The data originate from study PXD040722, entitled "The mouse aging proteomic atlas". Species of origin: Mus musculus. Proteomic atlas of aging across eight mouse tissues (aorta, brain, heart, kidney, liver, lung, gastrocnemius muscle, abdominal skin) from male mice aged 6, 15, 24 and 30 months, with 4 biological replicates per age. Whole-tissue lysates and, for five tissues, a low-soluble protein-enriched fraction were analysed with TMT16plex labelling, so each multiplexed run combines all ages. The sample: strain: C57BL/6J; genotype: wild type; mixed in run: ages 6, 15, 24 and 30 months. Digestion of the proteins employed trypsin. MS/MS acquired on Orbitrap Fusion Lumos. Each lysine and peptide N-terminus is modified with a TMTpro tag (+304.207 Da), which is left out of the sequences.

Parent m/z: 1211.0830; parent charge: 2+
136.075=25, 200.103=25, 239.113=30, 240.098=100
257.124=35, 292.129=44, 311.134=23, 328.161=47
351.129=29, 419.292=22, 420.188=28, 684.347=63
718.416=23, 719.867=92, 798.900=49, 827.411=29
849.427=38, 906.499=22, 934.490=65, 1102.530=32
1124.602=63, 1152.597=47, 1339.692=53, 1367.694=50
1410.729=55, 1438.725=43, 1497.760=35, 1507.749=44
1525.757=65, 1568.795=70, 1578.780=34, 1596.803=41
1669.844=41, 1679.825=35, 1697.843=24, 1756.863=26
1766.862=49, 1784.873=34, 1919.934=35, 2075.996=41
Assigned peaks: b3 = 718.416, b5 = 934.490, b7 = 1152.597, b9 = 1367.694, b9 2+ = 684.347, b10 = 1438.725, b10 2+ = 719.867, b11 = 1525.757, b12 = 1596.803, b12 2+ = 798.900, b13 = 1697.843, b13 2+ = 849.427, b14 = 1784.873, b16 = 2075.996, b17 2+ = 1102.530, y2-H2O = 200.103, y3-H2O = 328.161, b11-H2O = 1507.749, b12-H2O = 1578.780, b13-H2O = 1679.825, b14-H2O = 1766.862, a5 = 906.499, a7 = 1124.602, a9 = 1339.692, a10 = 1410.729, a11 = 1497.760, a12 = 1568.795, a13 = 1669.844, internal-QQ = 257.124, internal-YQ = 292.129, internal-YQQ = 420.188, immonium Y = 136.075
Proposed sequence: RQESEAFSQASATSYQQQA, 0.99
Calculated monoisotopic mass: 2420.1529 Da
Explained intensity: 83%
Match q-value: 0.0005
From protein: Myomesin-1 (Myom1, Q62234)
Cleavage: one end was not made by the enzyme
Order taken from the database: R1-E3, S4-E5, A6-F7, S8-Q9, Y15-Q16, Q18-A19